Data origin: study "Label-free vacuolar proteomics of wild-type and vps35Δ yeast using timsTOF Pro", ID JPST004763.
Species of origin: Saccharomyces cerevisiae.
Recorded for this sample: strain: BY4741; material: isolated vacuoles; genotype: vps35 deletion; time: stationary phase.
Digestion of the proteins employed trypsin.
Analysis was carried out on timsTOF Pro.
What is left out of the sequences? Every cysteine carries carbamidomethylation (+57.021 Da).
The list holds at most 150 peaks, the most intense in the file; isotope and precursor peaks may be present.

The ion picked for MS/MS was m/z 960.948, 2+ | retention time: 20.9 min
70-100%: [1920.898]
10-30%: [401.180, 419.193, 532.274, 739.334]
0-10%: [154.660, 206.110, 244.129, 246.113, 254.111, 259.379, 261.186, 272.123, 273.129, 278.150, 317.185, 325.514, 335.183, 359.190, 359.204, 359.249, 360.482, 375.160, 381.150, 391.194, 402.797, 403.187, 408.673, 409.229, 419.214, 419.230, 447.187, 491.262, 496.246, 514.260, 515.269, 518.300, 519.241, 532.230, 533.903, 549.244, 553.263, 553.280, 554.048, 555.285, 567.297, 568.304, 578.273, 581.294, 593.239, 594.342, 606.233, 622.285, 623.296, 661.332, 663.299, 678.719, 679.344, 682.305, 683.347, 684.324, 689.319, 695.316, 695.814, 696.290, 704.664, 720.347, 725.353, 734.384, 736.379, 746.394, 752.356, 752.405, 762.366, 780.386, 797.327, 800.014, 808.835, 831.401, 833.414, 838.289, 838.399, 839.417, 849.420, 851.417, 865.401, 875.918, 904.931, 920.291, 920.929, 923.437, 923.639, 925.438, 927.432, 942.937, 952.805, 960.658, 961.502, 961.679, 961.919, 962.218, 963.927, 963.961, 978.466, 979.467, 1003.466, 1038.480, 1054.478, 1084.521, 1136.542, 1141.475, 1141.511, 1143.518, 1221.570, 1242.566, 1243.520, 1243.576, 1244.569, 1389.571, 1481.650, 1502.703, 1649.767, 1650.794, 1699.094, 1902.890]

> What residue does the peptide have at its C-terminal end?
The residue is lysine (K).

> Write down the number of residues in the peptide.
Length: 18 residues.

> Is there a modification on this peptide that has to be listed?
Yes, it is modified: acetylation on the N-terminus.

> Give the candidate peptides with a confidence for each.
(+42.01)-AGTFLFTSESVGEGHPDK
Probability correct: 99%
Could also be: -

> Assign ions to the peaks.
244.129 -> a3 | 254.111 -> b3-H2O | 272.123 -> b3 | 359.190 -> y3 | 381.150 -> internal GEGH | 391.194 -> a4 | 401.180 -> b4-H2O | 419.193 -> b4 | 419.230 -> internal GTFL | 496.246 -> y4 | 514.260 -> b5-H2O | 532.274 -> b5 | 553.280 -> y5 | 661.332 -> b6-H2O | 679.344 -> b6 | 682.305 -> y6 | 695.316 -> y13^2 | 695.814 -> y13^2 isotope | 739.334 -> y7 | 762.366 -> b7-H2O | 780.386 -> b7 | 838.399 -> y8 | 849.420 -> b8-H2O | 875.918 -> y16^2 | 925.438 -> y9 | 978.466 -> b9-H2O | 979.467 -> b9-H2O isotope | 1054.478 -> y10 | 1141.511 -> y11 | 1221.570 -> b12-H2O | 1242.566 -> y12 | 1243.576 -> y12 isotope | 1502.703 -> y14 | 1649.767 -> y15 | 1920.898 -> precursor